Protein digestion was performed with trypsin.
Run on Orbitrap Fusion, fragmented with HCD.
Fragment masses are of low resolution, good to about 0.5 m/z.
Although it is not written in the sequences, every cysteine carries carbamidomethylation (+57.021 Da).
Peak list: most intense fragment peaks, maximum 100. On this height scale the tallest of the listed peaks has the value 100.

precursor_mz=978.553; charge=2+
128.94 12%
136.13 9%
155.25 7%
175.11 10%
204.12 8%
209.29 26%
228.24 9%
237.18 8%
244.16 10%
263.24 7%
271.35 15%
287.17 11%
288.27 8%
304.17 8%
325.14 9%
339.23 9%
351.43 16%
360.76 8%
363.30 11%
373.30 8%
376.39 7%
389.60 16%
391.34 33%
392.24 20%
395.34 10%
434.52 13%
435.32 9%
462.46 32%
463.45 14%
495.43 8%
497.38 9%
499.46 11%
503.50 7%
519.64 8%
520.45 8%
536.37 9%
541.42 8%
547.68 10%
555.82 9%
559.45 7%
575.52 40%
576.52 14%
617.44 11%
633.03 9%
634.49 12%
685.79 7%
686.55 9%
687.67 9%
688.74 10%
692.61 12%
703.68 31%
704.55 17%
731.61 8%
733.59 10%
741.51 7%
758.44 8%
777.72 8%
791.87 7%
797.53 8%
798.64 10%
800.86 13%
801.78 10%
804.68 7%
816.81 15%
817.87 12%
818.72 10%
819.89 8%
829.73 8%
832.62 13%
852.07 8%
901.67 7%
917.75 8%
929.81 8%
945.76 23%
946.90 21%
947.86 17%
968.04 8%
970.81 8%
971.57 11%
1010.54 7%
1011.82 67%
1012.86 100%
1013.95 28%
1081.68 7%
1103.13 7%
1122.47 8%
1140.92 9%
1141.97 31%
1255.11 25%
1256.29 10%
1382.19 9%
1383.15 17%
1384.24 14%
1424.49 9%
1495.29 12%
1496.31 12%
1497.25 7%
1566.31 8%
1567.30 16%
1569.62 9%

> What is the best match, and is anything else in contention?
PGVHALQLEPPTVVETLR, 99%

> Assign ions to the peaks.
  155.25 b2
  175.11 y1
  271.35 y2-NH3
  363.30 a4
  373.30 b4-H2O
  389.60 y3
  391.34 b4
  434.52 a5
  462.46 b5
  463.45 b5 isotope
  547.68 a6
  575.52 b6
  576.52 b6 isotope
  617.44 y5
  685.79 b7-H2O
  686.55 b7-NH3
  703.68 b7
  704.55 b7 isotope
  798.64 b8-H2O
  816.81 b8
  901.67 y16++
  945.76 b9
  1011.82 y9
  1140.92 y10
  1382.19 y12
  1495.29 y13
  1496.31 y13 isotope
  1566.31 y14

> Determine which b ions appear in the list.
b2, b4, b5, b6, b7, b8 and b9.